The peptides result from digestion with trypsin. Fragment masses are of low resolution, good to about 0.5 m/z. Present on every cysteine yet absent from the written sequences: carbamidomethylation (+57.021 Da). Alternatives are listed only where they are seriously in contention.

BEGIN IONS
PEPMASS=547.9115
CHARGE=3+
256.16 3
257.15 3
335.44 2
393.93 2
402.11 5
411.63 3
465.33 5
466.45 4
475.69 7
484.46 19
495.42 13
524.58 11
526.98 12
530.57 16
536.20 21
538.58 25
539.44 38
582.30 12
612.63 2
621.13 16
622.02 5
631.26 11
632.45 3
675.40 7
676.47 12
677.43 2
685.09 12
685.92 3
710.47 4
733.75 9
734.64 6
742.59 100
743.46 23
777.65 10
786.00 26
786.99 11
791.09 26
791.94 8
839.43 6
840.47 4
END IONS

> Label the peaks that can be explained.
335.44 (y3 +STK); 495.42 (y4 +C); 582.30 (y5 +S); 710.47 (y6 +Q); 839.43 (y7 +E); 484.46 (y8++ +K); 621.13 (y10++ +CL); 685.09 (y11++ +Q); 742.59 (y12++ +D); 786.00 (y13++ +S); 524.58 (y13+++); 675.40 (b6); 256.16 (b3-H2O); 840.47 (y7 M+1)

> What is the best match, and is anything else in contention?
ASDQCLKEQSCSTK [near certain, 99%]

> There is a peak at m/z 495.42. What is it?
At m/z 495.42: y4, corresponding to the last 4 residues (CSTK), charge 1+.

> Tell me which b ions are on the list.
b6.